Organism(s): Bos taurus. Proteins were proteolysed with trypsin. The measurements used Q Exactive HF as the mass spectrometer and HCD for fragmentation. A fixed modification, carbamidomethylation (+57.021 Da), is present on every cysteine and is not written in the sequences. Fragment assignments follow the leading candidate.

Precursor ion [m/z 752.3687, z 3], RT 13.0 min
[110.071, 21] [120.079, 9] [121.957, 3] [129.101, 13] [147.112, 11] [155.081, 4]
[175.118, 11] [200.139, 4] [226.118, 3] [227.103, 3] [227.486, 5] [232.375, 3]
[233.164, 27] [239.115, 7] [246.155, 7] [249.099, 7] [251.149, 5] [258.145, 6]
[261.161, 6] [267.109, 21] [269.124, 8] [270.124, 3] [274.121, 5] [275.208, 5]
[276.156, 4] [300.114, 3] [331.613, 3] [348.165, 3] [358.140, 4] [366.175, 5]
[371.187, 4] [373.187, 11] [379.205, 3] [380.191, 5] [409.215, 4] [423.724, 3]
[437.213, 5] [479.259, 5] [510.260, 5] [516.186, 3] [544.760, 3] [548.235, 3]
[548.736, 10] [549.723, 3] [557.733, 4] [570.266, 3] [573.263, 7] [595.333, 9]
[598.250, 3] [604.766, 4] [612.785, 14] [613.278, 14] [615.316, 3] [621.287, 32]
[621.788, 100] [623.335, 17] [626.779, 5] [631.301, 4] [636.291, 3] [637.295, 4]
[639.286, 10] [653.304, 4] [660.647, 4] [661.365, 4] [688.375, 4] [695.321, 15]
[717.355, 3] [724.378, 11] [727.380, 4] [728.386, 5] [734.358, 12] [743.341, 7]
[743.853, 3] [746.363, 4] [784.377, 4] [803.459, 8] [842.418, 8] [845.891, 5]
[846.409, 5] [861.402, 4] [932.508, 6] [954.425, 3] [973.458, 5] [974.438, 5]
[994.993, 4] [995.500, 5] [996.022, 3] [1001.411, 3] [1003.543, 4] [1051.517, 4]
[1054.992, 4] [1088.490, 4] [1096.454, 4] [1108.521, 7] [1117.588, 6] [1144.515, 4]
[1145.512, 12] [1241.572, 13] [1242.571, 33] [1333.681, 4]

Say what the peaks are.
147.112: y1
276.156: y2
803.459: y7
932.508: y8
1003.543: y9
1117.588: y10
1333.681: y12
845.891: y15(2+)
994.993: y18(2+)
267.109: b2
366.175: b3
437.213: b4
626.779: b11(2+)
1054.992: b19(2+)
129.101: y1-H2O
258.145: y2-H2O
615.316: y11-NH3(2+)
249.099: b2-H2O
348.165: b3-H2O
653.304: b12-H2O(2+)
239.115: a2
409.215: a4
746.363: parent-H2O(3+)
110.071: Imm-H
995.500: y18(2+) 13C

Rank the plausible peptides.
HEVAKPEMSENAETANKIEK - high, 99%

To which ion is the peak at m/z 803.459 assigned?
For m/z 803.459, the assignment is y7: the last 7 residues (TANKIEK), charge 1+.

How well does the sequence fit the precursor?
Calculated m/z: 752.3706; error: -2.5 ppm.